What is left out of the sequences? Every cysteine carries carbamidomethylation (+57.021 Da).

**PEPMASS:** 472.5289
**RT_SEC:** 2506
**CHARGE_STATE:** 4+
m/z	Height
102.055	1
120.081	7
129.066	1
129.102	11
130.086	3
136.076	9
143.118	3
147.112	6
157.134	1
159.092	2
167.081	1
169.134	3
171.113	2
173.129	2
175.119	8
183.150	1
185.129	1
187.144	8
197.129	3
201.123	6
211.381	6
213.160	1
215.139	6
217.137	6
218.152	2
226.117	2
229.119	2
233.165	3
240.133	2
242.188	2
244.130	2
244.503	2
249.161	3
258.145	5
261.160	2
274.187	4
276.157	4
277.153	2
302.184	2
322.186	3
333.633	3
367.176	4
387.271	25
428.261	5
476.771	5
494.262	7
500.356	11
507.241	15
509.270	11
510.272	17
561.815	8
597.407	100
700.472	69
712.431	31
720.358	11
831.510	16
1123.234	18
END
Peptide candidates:
- LTLKDLEAYKDPLLVR: strong, 90%
Calculated monoisotopic mass: 1886.0877 Da
Error: -0.6 ppm
Explained intensity: 44%
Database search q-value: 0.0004
Measured neutral mass: 1886.086 Da
Labelled peaks: [(102.055, "E immonium"), (136.076, "Y immonium"), (175.119, "y1+"), (187.144, "a2+"), (197.129, "b2-H2O+"), (201.123, "internal DL-CO"), (213.160, "internal LV"), (215.139, "b2+"), (229.119, "internal DL"), (242.188, "internal LK"), (244.130, "internal KD"), (274.187, "y2+"), (387.271, "y3+"), (500.356, "y4+"), (597.407, "y5+"), (712.431, "y6+")]

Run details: The analysed material came from Polytomella sp. SAG 198.80. Sample details: strain: SAG 198.80; material: cells; medium: HBP medium with butyrate (1 gC/L); time: exponential growth phase. The protease used was trypsin. Analysis was carried out on Q Exactive HF.